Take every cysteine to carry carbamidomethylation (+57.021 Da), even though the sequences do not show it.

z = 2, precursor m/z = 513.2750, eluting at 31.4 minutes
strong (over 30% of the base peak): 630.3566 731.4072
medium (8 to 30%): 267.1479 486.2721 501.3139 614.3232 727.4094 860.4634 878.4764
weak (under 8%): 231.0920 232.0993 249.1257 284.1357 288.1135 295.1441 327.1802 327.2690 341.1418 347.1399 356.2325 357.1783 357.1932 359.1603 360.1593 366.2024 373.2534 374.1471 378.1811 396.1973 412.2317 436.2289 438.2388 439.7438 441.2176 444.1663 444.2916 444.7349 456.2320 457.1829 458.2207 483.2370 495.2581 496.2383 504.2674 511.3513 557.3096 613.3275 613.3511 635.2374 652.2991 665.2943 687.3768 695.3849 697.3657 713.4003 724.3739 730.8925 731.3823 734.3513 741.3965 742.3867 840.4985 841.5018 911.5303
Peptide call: FFTEGAVVR [99%]
Calculated monoisotopic mass: 1024.5342 Da
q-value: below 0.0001
Protein's organism: Caulobacter vibrioides
Precursor neutral mass: 1024.535 Da
Order not fixed by the main ion series: V7-R9
Matched peaks:
y(3) 373.2534
y(4) 444.2916
y(5) 501.3139
y(6) 630.3566
y(7) 731.4072
y(7)++ 366.2024
y(8) 878.4764
y(8)++ 439.7438
b(2) 295.1441
b(3) 396.1973
y(3)-NH3 356.2325
y(6)-NH3 613.3275
y(7)-H2O 713.4003
y(8)-H2O 860.4634
b(3)-H2O 378.1811
b(7)-H2O 734.3513
a(2) 267.1479
parent-H2O++ 504.2674
FT internal 249.1257
EGAV internal 357.1783
Likely interfering peptide: IALIGAPNAGK [z=2] - y(7) 614.3232, y(8) 727.4094, y(9) 840.4985, y(10) 911.5303

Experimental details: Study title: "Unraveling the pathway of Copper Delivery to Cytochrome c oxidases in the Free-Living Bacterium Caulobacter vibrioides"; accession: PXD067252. Source organism: Caulobacter vibrioides NA1000. The sample: strain: NA1000; material: whole cells. Enzyme used for proteolysis: trypsin. Instrument | timsTOF Pro.